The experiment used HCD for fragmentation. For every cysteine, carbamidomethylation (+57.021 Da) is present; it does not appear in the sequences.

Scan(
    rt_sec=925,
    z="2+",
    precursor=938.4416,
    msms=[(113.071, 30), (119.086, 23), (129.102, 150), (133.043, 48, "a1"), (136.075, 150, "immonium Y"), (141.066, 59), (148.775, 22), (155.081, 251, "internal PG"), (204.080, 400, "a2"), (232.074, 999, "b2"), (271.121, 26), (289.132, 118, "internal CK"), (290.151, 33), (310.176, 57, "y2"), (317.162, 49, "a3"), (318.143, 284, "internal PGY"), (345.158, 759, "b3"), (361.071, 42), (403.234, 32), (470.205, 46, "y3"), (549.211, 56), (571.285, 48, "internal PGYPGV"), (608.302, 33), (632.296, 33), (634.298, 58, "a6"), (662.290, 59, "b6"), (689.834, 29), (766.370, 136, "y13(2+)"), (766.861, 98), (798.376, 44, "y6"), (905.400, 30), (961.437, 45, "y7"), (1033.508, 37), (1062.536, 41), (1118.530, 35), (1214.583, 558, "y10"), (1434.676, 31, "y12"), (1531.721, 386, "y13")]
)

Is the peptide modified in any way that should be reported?
No, there is none to report.

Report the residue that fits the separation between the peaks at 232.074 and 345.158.
The separation is 113.084, consistent with leucine or isoleucine (L/I) at residue mass 113.084.

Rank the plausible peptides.
CALPGYPGVYTNLCKY
Confidence: 0.99
Other possibilities: none